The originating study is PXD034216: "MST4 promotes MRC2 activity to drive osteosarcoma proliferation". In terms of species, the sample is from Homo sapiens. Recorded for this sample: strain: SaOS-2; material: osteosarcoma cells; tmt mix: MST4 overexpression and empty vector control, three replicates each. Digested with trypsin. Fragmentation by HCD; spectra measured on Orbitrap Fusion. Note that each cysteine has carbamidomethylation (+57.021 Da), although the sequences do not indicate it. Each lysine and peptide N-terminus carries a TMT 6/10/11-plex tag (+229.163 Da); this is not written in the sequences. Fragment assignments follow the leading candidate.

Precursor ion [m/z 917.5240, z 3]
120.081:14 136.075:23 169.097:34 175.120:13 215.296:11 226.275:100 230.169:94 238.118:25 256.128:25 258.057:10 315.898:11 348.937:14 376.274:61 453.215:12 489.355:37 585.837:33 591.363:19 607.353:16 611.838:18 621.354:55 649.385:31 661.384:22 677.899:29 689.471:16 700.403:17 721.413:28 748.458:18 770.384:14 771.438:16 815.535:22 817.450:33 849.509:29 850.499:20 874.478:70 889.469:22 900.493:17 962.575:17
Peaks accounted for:
| m/z | ion |
|---|---|
| 376.274 | y1 |
| 489.355 | y2 |
| 649.385 | y3 |
| 748.458 | y4 |
| 849.509 | y5 |
| 962.575 | y6 |
| 815.535 | b3 |
| 585.837 | b6(2+) |
| 621.354 | b7(2+) |
| 677.899 | b8(2+) |
| 721.413 | b9(2+) |
| 136.075 | imm Y |
| 230.169 | cleaved tag |
Candidates:
1) DKIPEEALSPSYLTVCLK, probability 0.99
Modified residues: only the fixed ones
Monoisotopic mass: 2749.5544 Da
Precursor error: -1.6 ppm
Matched intensity: 46%
Backbone bonds with an ion: 11 of 17
From protein: E3 ubiquitin-protein ligase RNF213 (RNF213, Q63HN8)
Location: 833-850
Order not fixed by the main ion series: D1-I3, P4-E6, P10-Y12